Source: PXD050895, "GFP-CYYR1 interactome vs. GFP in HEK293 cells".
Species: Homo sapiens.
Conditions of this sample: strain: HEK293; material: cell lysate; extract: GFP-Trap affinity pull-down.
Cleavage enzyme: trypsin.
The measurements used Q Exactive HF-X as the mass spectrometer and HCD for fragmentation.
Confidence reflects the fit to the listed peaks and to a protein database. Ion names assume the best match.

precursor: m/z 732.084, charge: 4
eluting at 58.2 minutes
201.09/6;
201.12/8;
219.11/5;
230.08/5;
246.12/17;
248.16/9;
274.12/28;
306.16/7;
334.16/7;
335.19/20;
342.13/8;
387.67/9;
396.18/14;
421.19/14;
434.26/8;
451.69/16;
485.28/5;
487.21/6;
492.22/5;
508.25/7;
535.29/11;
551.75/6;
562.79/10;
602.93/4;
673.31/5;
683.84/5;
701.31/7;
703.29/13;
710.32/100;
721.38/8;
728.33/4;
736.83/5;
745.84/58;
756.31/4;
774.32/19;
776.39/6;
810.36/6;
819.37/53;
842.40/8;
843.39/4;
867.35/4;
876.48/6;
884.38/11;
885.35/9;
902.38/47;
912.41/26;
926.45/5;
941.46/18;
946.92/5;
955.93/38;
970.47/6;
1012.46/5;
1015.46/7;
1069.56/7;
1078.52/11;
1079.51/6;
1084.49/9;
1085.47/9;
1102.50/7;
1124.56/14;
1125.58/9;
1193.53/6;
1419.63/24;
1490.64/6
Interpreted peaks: 201.09 is internal EA, 201.12 is internal IS, 219.11 is internal FA, 230.08 is b2, 246.12 is internal SW-CO, 248.16 is y2, 274.12 is internal SW, 306.16 is internal WF-CO, 334.16 is internal WF, 335.19 is y3, 342.13 is internal PED, 387.67 is b7++, 421.19 is internal SWF, 434.26 is y4, 451.69 is b8++, 487.21 is b4, 492.22 is internal SWFA, 551.75 is b10++, 701.31 is y13-H2O++, 703.29 is b6, 710.32 is y13++, 721.38 is y7, 736.83 is y14-H2O++, 745.84 is y14++, 756.31 is b7-H2O, 774.32 is b7, 810.36 is y15-H2O++, 819.37 is y15++, 884.38 is b8-H2O, 885.35 is b8-NH3, 902.38 is b8, 912.41 is y16++, 941.46 is y9, 946.92 is y17-H2O++, 955.93 is y17++, 1012.46 is y18++, 1015.46 is b9, 1078.52 is y10, 1084.49 is b10-H2O, 1085.47 is b10-NH3, 1102.50 is b10, 1193.53 is y11, 1419.63 is y13
First choice: NDKESEAQISWFAPEDHGYGTEVSTK (high, 99%)
Molecular formula: C127H185N33O47
Backbone bonds with an ion: 17 of 25
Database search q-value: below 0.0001
Residues the ladder does not order: N1-D2, K3-E4, S5-E6, P14-E15, G18-Y19, G20-E22, T25-K26